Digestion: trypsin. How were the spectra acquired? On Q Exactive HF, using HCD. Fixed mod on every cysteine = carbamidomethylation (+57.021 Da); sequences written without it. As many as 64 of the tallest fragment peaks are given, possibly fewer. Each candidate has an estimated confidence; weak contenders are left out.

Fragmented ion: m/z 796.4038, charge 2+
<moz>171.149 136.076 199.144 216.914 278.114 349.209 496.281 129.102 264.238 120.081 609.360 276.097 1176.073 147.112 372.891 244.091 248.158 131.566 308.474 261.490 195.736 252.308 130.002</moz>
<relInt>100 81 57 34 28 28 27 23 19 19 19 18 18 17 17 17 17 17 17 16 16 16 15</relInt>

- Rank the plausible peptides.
  VVYNEYTNLFTTK - confident

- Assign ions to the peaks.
  immonium F: 120.081
y1-H2O: 129.102
immonium Y: 136.076
y1: 147.112
a2: 171.149
b2: 199.144
int. NE: 244.091
y2: 248.158
int. YN: 278.114
y3: 349.209
y4: 496.281
y5: 609.360

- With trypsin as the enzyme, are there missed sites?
  None.